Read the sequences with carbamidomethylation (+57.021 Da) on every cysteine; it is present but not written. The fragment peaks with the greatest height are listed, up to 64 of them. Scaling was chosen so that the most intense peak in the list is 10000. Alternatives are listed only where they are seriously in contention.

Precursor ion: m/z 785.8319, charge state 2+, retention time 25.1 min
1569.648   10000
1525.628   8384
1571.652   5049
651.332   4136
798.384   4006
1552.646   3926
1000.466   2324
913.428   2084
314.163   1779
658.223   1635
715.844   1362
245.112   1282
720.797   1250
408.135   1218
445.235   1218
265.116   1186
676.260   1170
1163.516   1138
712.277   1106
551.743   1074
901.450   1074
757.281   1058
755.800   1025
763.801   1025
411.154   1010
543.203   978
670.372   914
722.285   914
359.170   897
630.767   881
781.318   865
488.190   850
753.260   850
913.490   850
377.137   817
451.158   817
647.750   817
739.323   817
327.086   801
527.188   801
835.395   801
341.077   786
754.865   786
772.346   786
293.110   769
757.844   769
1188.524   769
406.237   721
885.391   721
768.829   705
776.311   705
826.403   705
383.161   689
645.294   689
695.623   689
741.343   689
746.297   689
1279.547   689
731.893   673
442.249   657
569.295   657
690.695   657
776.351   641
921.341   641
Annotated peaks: {"406.24": "y4", "651.33": "y7", "798.38": "y8", "913.43": "y9", "1000.47": "y10", "1163.52": "y11", "293.11": "b2", "408.14": "b3", "658.22": "b5", "630.77": "y12-H2O²⁺", "265.12": "a2"}
Suggested sequence: YEDYSDFGSTTTGK (prob. 99%)
Chemical formula: C68H95N15O28; Error: +1.4 ppm; Cleavages seen: 7 of 13; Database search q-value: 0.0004; Protein match: TonB-dependent outer membrane receptor (CCNA_01738, A0A0H3C848); Precursor neutral mass: 1569.649 Da

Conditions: Sample: Caulobacter vibrioides NA1000. Conditions of this sample: strain: NA1000; medium: PYE. Proteolysis: trypsin. Which instrument? timsTOF Pro.